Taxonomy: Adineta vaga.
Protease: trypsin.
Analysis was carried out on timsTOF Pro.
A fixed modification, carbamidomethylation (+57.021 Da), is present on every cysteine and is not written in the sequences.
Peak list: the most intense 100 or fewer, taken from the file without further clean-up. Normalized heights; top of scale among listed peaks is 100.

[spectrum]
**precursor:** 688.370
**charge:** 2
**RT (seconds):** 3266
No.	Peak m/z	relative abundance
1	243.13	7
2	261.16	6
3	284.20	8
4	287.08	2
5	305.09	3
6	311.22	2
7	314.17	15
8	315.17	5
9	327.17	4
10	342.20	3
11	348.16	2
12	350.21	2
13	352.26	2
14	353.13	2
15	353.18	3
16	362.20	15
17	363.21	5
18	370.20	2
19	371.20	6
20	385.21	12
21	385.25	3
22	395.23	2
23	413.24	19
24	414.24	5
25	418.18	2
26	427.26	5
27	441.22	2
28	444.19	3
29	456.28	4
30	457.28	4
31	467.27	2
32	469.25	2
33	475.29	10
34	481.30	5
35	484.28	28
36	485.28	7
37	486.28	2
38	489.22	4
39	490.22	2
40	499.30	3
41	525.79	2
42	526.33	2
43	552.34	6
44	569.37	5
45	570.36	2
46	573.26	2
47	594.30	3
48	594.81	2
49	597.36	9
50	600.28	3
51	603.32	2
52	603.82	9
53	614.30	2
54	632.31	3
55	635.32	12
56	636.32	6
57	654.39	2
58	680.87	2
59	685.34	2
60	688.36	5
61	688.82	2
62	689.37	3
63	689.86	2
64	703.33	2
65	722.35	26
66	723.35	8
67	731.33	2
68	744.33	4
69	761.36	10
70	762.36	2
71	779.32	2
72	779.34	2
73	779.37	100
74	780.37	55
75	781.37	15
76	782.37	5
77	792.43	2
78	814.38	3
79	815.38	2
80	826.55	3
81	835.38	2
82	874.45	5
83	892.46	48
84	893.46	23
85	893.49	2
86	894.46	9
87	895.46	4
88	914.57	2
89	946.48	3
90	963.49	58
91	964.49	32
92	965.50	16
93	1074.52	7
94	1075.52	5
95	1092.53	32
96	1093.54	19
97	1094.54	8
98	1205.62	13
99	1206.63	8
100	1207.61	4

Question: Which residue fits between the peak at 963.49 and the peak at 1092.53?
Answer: For a gap of 129.04, the match is glutamate (E), with residue mass 129.04.

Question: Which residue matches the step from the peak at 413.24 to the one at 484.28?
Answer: They sit 71.04 apart, and that matches alanine (A) (residue mass 71.04).

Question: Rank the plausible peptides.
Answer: AVLEALGSCLTNK (prob. 0.99)

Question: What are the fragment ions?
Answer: 261.16 [y2], 362.20 [y3], 475.29 [y4], 635.32 [y5], 722.35 [y6], 779.37 [y7], 892.46 [y8], 963.49 [y9], 1092.53 [y10], 1205.62 [y11], 603.32 [y11++], 284.20 [b3], 413.24 [b4], 484.28 [b5], 597.36 [b6], 654.39 [b7], 457.28 [y4-H2O], 761.36 [y7-H2O], 762.36 [y7-NH3], 874.45 [y8-H2O], 946.48 [y9-NH3], 1074.52 [y10-H2O], 594.30 [y11-H2O++], 395.23 [b4-H2O], 456.28 [a5], 688.36 [p++], 243.13 [int LE], 305.09 [int GSC], 314.17 [int LEA], 342.20 [int VLE], 371.20 [int EALG], 418.18 [int LGSC], 427.26 [int LEAL], 489.22 [int CLTN], 315.17 [int LEA isotope], 363.21 [y3 isotope], 414.24 [b4 isotope], 485.28 [b5 isotope], 486.28 [b5 2nd isotope], 490.22 [int CLTN isotope], 594.81 [y11-H2O++ isotope], 636.32 [y5 isotope], 723.35 [y6 isotope], 780.37 [y7 isotope], 781.37 [y7 2nd isotope], 893.46 [y8 isotope], 894.46 [y8 2nd isotope], 895.46 [y8 3rd isotope], 964.49 [y9 isotope], 965.50 [y9 2nd isotope], 1075.52 [y10-H2O isotope], 1093.54 [y10 isotope], 1094.54 [y10 2nd isotope], 1206.63 [y11 isotope]

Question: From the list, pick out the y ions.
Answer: y2, y3, y4, y5, y6, y7, y8, y9, y10 and y11.

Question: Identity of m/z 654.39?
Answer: m/z 654.39 corresponds to b7, i.e. the first 7 residues (AVLEALG), charge 1+.

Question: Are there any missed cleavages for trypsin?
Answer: Missed cleavages: none.

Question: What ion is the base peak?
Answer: It is y7 at m/z 779.37: the last 7 residues (GSCLTNK), charge 1+.